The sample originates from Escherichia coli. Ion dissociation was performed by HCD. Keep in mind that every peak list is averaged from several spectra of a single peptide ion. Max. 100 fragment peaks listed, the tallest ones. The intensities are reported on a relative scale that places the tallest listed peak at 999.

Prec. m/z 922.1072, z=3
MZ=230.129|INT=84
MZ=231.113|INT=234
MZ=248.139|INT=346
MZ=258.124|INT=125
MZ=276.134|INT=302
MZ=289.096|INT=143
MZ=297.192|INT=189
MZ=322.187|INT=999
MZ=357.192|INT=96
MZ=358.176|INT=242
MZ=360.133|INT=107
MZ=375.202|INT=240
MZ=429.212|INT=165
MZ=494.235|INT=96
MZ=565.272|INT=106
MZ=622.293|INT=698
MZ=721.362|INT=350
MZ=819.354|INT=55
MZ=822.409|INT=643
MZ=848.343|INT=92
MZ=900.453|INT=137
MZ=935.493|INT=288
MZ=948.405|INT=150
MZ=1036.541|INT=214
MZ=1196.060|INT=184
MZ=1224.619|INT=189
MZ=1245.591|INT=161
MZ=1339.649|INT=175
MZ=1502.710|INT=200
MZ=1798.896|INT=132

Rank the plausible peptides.
QFVAC[Carbamidomethyl]QMTPAKYDSTTLTVGAGDFR
Confidence: 99%
Competing matches: none

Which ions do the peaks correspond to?
a2+ 248.139
b2-H2O+ 258.124
b2+ 276.134
C[Carbamidomethyl]Q internal 289.096
PAK internal 297.192
y2+ 322.187
b3-H2O+ 357.192
b3-NH3+ 358.176
AC[Carbamidomethyl]Q internal 360.133
b3+ 375.202
b4-NH3+ 429.212
y4+ 494.235
y5+ 565.272
y6+ 622.293
y7+ 721.362
y8+ 822.409
b7-NH3+ 848.343
y9+ 935.493
b8-H2O+ 948.405
y10+ 1036.541
y12+ 1224.619
y13+ 1339.649
y14+ 1502.710
y17+ 1798.896